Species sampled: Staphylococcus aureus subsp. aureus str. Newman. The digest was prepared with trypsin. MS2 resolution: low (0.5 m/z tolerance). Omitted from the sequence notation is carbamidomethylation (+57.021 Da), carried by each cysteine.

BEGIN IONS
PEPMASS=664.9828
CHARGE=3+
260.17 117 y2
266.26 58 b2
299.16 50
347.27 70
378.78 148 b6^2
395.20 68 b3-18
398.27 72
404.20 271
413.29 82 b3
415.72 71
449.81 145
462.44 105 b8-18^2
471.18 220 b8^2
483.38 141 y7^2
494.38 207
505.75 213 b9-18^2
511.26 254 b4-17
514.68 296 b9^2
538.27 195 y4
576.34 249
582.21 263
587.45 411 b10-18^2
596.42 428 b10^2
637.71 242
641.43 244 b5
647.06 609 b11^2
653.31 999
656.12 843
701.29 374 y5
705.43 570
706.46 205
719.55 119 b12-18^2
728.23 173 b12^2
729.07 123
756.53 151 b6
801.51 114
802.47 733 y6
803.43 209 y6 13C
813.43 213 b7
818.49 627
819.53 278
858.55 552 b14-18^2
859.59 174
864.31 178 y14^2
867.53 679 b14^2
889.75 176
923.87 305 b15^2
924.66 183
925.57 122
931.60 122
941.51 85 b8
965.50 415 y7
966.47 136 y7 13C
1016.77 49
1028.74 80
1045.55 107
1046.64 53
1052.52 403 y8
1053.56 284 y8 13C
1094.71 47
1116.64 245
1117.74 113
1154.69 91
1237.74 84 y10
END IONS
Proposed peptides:
#1 KHFDLN(deam)GQSYTYYDLK 98%
Molecular formula: C92H129N21O29 | Theoretical neutral mass: 1991.9265 Da | Mass error: +0.0 ppm | Share of listed intensity explained: 56% | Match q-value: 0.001 | Protein: Aconitate hydratase A (acnA, P63433) | Order not shown by the fragments: K1-H2, D4-L5, Y13-D14